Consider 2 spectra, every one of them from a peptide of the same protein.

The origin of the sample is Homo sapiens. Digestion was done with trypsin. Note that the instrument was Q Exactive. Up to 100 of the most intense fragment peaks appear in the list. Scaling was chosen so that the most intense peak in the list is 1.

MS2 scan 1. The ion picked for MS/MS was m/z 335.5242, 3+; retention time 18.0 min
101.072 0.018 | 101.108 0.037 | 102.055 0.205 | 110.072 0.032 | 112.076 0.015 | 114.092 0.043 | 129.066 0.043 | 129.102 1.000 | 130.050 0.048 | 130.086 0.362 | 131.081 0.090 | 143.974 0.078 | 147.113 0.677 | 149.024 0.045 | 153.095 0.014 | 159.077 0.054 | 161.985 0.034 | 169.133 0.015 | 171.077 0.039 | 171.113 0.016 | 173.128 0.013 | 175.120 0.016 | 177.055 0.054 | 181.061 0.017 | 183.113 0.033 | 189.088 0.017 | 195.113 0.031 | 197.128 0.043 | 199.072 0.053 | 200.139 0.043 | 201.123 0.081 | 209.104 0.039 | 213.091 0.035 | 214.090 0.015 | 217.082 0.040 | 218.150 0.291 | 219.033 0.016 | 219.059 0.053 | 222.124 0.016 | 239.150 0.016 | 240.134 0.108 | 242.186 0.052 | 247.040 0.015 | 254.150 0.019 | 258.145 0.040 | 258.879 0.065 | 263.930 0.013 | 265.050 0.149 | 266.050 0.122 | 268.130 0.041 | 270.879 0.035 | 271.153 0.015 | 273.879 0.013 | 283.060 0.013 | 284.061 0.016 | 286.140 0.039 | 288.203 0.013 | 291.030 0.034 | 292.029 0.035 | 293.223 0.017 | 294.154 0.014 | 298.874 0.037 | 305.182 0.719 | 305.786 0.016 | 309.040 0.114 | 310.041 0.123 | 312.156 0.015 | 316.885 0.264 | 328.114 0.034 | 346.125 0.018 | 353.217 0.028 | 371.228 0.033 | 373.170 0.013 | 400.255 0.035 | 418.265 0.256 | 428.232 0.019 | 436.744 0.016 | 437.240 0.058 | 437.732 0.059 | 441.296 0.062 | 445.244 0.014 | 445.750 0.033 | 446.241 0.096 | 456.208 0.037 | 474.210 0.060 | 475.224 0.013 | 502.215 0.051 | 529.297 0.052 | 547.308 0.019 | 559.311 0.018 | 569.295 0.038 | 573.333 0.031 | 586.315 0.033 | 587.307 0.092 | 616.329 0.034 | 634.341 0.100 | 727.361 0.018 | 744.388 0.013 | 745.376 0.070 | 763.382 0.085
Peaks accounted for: y1 +K = 147.11 | y2 +A = 218.15 | y3 +S = 305.18 | y3(2+) = 153.10 | y4 +L = 418.27 | y5 +E = 547.31 | y6 +S = 634.34 | y7 +Q(deam) = 763.38 | y8(2+) +K = 446.24 | b2 +IK = 242.19 | b3 +Q(deam) = 371.23 | b5 +SE = 587.31 | b5(2+) = 294.15 | y1-H2O = 129.10 | y1-NH3 = 130.09 | y2-H2O = 200.14 | y2-NH3 = 201.12 | y4-H2O = 400.26 | y5-H2O = 529.30 | y6-H2O = 616.33 | y7-H2O = 745.38 | y8-H2O(2+) = 437.24 | y8-NH3(2+) = 437.73 | b3-H2O = 353.22 | b5-H2O = 569.30 | a5 = 559.31 | internal SA-CO = 131.08 | internal SA = 159.08 | internal Q(deam)S-CO = 189.09 | internal Q(deam)S-H2O = 199.07 | internal Q(deam)S = 217.08 | internal KQ(deam) = 258.15 | internal Q(deam)SE-H2O = 328.11 | internal Q(deam)SE = 346.13 | imm K = 101.11 | imm E = 102.06
Possible peptides:
#1 IKQ(deam)SELSAK - very high

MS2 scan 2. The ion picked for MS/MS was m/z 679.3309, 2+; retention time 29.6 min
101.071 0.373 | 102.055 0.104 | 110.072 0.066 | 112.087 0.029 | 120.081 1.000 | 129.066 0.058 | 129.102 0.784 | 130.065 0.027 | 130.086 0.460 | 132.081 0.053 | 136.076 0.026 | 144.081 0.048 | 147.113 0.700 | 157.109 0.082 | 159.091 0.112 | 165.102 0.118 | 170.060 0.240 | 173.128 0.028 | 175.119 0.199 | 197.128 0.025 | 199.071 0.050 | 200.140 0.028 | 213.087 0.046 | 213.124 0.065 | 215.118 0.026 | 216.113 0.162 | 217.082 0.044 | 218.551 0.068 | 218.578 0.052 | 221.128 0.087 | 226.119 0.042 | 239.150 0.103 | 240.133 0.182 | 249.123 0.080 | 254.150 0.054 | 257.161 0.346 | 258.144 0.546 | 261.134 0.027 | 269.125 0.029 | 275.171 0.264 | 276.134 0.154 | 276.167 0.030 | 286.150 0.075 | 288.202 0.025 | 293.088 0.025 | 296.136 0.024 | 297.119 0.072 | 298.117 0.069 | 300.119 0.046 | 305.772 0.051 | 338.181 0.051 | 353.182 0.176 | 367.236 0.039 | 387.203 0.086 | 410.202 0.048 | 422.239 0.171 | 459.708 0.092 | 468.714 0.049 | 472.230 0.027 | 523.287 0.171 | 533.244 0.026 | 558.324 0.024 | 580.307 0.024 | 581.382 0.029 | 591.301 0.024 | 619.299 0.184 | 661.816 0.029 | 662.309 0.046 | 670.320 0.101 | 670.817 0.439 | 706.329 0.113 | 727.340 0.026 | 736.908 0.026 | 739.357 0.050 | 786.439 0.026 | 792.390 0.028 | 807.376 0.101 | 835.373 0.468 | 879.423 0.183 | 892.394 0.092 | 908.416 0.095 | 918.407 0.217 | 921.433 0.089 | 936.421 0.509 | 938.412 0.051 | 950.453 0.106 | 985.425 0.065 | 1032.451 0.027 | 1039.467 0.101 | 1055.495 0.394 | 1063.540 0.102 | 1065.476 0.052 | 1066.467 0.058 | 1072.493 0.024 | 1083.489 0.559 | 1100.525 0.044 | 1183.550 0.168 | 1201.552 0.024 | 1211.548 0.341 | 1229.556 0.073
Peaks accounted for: y1 +K = 147.11 | y2 +Q = 275.17 | y3 +F = 422.24 | y4 +T = 523.29 | y6 +SE = 739.36 | y9 +EWF = 1201.55 | b2 +RE = 286.15 | b3 +W = 472.23 | b4 +F = 619.30 | b5 +S = 706.33 | b6 +E = 835.37 | b7 +T = 936.42 | b7(2+) = 468.71 | b8 +F = 1083.49 | b9 +Q = 1211.55 | y1-H2O = 129.10 | y1-NH3 = 130.09 | y2-H2O = 257.16 | y2-NH3 = 258.14 | y9-H2O = 1183.55 | b2-NH3 = 269.13 | b7-H2O = 918.41 | b7-H2O(2+) = 459.71 | b8-H2O = 1065.48 | b8-NH3 = 1066.47 | b8-H2O(2+) = 533.24 | a4 = 591.30 | a6 = 807.38 | a8 = 1055.50 | p-H2O(2+) = 670.32 | p-NH3(2+) = 670.82 | internal SE-H2O = 199.07 | internal SE = 217.08 | internal TF-CO = 221.13 | internal TF = 249.12 | internal FQ = 276.13 | imm Q = 101.07 | imm E = 102.06 | imm R-NH3 = 112.09 | imm F = 120.08 | imm W = 159.09
Possible peptides:
#1 REWFSETFQK - very high

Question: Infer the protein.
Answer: Apolipoprotein C-I (APOC1, P02654).

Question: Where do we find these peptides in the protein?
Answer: IKQSELSAK (55-63), REWFSETFQK (65-74).

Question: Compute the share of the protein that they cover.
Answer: Coverage 23% (19/83 residues).